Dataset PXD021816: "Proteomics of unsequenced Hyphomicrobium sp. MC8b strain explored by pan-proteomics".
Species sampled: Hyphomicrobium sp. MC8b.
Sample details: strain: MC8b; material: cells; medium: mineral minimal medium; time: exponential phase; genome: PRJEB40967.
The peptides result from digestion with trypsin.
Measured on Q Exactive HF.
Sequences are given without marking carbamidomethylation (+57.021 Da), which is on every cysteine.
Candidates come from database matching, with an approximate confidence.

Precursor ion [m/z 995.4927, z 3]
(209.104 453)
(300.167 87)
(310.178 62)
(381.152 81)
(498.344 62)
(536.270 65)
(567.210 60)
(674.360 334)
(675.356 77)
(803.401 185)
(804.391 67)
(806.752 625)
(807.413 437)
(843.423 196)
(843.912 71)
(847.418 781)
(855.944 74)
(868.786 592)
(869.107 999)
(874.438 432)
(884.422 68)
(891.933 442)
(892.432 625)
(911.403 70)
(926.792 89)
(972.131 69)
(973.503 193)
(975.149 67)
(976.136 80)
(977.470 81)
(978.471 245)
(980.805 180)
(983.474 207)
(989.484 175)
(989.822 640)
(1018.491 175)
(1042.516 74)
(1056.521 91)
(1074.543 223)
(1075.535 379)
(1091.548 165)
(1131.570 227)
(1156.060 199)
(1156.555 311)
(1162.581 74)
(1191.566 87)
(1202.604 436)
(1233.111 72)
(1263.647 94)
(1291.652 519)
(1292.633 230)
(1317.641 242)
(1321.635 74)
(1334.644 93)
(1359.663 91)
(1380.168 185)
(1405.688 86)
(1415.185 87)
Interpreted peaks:
mz,ion
674.360,y7
803.401,y8 +E
874.438,y9 +A
973.503,y10 +V
1074.543,y11 +T
1202.604,y12 +Q
1317.641,y13 +D
847.418,y16 2+ +GYR
1018.491,y20 2+
209.104,b2 +AH
1091.548,b11
1162.581,b12 +A
1291.652,b13 +E
891.933,b17 2+
1156.060,b22 2+
1191.566,b23 2+ +A
1334.644,b26 2+ +TGQ
1405.688,b28 2+ +AA
300.167,y3-NH3
1380.168,y27-NH3 2+
1233.111,b24-H2O 2+
1263.647,a13
989.484,precursor-H2O 3+
989.822,precursor-NH3 3+
892.432,b17 2+ isotope
1156.555,b22 2+ isotope
Ranked matches:
#1 AHGEADRIVAAAEGYRDQTVAEATGQAAR | 99%
PTMs: none; Molecular formula: C123H198N42O45; Monoisotopic mass: 2983.4496 Da; Bond coverage: 15 of 28; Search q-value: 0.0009; Protein: Protein HflK (HYPDE_23878, N0B7F1); Precursor neutral mass: 2983.456 Da; Order taken from the database: A1-H2, G3-V9, G14-R16, T24-Q26